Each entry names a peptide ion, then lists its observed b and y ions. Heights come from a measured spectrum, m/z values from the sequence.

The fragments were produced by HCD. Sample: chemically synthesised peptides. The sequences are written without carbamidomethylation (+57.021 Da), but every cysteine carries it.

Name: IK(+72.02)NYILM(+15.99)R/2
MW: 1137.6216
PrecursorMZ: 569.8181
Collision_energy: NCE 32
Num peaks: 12
175.119 632 y1
314.207 520 b2
322.154 83 y2
428.250 239 b3
435.238 207 y3
513.276 319 y7^2
548.323 370 y4
591.314 68 b4
704.398 17 b5
711.386 241 y5
825.429 999 y6
1025.545 218 y7

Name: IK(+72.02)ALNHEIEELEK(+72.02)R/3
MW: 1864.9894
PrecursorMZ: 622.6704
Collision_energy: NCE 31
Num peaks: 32
175.119 441 y1
309.184 57 y4^2
314.207 513 b2
375.219 525 b6^2
385.245 126 b3
439.740 845 b7^2
496.282 122 b8^2
498.329 77 b4
504.278 306 y3
559.290 10 y8^2
560.803 11 b9^2
612.372 123 b5
617.362 259 y4
627.820 190 y9^2
684.841 111 y10^2
741.383 60 y11^2
746.388 229 b12^2
746.404 229 y5
749.430 96 b6
776.902 999 y12^2
846.446 4 b13^2
875.447 564 y6
876.960 653 y13^2
878.473 105 b7
988.531 570 y7
991.557 9 b8
1117.573 204 y8
1120.600 17 b9
1249.642 45 b10
1254.632 65 y9
1362.726 8 b11
1368.675 14 y10

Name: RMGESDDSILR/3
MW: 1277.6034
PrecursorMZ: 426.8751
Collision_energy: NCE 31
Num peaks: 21
173.089 588 b3^2
175.119 999 y1
201.147 24 y3^2
244.663 6 y4^2
288.149 233 b2
288.203 692 y2
345.170 116 b3
401.287 317 y3
403.206 124 y7^2
439.669 9 b8^2
474.213 418 b4
488.319 395 y4
496.238 6 y9^2
561.245 171 b5
603.346 305 y5
676.272 229 b6
718.373 106 y6
791.299 165 b7
805.405 14 y7
878.331 124 b8
991.469 7 y9

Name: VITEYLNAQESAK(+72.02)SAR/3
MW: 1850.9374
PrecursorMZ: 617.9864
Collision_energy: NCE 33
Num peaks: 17
175.119 999 y1
213.160 222 b2
246.156 71 y2
302.674 39 y5^2
314.207 131 b3
333.188 232 y3
443.250 411 b4
533.304 195 y4
604.341 192 y5
606.313 123 b5
691.373 562 y6
719.397 54 b6
820.400 600 y14^2
820.416 600 y7
948.474 221 y8
1019.512 171 y9
1133.555 105 y10

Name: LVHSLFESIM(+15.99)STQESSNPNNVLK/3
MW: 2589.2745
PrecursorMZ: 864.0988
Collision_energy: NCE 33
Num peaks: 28
147.113 223 y1
213.160 29 b2
260.197 315 y2
342.706 30 y6^2
350.219 258 b3
359.265 67 y3
437.251 184 b4
457.243 84 b8^2
473.308 138 y4
513.785 45 b9^2
550.335 236 b5
587.302 91 b10^2
587.351 55 y5
684.404 999 y6
697.403 239 b6
798.447 265 y7
826.446 353 b7
885.479 376 y8
913.478 431 b8
972.511 701 y9
1026.562 168 b9
1059.494 45 b19^2
1101.553 570 y10
1173.597 252 b10
1229.612 255 y11
1260.629 43 b11
1330.660 101 y12
1417.692 163 y13

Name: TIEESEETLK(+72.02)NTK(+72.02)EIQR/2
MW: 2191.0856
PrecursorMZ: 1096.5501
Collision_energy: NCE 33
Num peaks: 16
175.119 512 y1
215.139 377 b2
303.178 466 y2
344.182 182 b3
416.262 313 y3
473.224 113 b4
545.304 263 y4
745.420 322 y5
846.468 513 y6
960.511 999 y7
1160.627 952 y8
1273.711 635 y9
1374.759 780 y10
1503.801 428 y11
1632.844 133 y12
1719.876 250 y13

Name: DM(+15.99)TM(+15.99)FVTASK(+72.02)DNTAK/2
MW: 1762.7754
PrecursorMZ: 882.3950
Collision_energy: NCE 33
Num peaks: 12
147.113 999 y1
218.150 245 y2
263.070 551 b2
319.198 178 y3
364.117 361 b3
433.241 596 y4
548.267 264 y5
748.384 455 y6
835.416 494 y7
906.453 299 y8
1007.500 960 y9
1106.569 644 y10

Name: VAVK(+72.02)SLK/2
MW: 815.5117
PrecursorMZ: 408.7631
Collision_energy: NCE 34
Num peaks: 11
147.113 397 y1
171.113 507 b2
260.197 193 y2
270.181 17 b3
323.710 37 y5^2
347.229 674 y3
359.229 17 y6^2
547.345 687 y4
557.329 78 b5
646.413 819 y5
717.451 999 y6

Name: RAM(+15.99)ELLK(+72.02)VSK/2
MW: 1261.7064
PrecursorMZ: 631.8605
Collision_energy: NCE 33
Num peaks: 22
147.113 315 y1
228.146 10 b2
234.145 999 y2
309.157 31 b5^2
333.213 344 y3
375.181 9 b3
465.758 174 b7^2
504.223 79 b4
515.292 20 b8^2
518.291 11 y8^2
533.329 155 y4
558.808 39 b9^2
617.308 124 b5
646.413 48 y5
730.392 638 b6
759.497 44 y6
888.540 19 y7
930.508 720 b7
1029.576 445 b8
1035.575 22 y8
1106.613 20 y9
1116.608 163 b9